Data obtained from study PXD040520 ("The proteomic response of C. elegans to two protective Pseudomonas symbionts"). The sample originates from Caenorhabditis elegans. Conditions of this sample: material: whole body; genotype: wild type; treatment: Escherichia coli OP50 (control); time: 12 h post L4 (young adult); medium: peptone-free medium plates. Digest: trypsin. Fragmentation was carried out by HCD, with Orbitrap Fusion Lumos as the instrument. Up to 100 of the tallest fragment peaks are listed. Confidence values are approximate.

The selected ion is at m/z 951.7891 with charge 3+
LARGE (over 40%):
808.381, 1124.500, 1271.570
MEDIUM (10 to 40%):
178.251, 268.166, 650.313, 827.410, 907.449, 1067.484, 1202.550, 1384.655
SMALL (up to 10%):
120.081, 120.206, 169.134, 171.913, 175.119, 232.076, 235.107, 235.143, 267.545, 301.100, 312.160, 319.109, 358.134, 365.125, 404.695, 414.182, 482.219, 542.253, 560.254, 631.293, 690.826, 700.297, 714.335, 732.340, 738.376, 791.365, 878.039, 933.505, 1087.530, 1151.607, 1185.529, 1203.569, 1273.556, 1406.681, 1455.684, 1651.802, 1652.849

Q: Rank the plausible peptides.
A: C[Carbamidomethyl]ASIQATLNQDPVAIFGC[Carbamidomethyl]VPTQFC[Carbamidomethyl]R
Confidence: 99%
Other contenders: none in contention

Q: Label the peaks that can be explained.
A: y1 175.119; y3 482.219; y6 808.381; y6++ 404.695; y7 907.449; y8 1067.484; y9 1124.500; y10 1271.570; y11 1384.655; y12 1455.684; y14 1651.802; b2 232.076; b3 319.109; b5 560.254; b6 631.293; b7 732.340; b10 1087.530; b11 1202.550; y6-NH3 791.365; b3-H2O 301.100; b4-H2O 414.182; b7-H2O 714.335; b8-H2O 827.410; b11-NH3 1185.529; int. PVA 268.166; imm F 120.081